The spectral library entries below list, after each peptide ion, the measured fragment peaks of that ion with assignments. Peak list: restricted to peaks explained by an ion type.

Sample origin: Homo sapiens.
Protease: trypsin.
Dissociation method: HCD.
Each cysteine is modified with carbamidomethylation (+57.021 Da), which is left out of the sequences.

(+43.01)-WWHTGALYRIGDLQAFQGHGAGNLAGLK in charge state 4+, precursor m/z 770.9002
230.093 24 b1
260.196 11 y2
317.217 20 y3
388.253 13 y4
469.267 22 y10^2
497.772 13 y11^2
525.235 10 a3
553.224 15 b3
553.298 10 y12-NH3^2
635.339 10 y13^2
654.277 11 b4
667.106 32 y26^4
667.356 61 y26^4 13C
667.605 40 y26^4 13C2
672.402 18 y7
713.629 15 y27^4
713.877 35 y27^4 13C
714.126 23 y27^4 13C2
743.452 18 y8
750.364 9 b12^2
750.862 12 b12^2 13C
751.366 13 b12^2 13C2
766.396 23 precursor-H2O^4
766.646 46 precursor-NH3^4
766.891 63 precursor-NH3^4 13C
767.144 49 precursor-NH3^4 13C2
791.430 29 y16^2
800.466 100 y9
809.769 31 y24^3
843.449 72 y25^3
870.932 12 b14^2
877.452 9 y18^2
889.139 54 y26^3
897.942 9 b15-NH3^2
906.453 21 b15^2
937.521 26 y10
951.164 14 y27^3
994.547 50 y11
1105.571 14 y12-NH3
1122.599 14 y12
1269.653 9 y13
Match confidence: 99%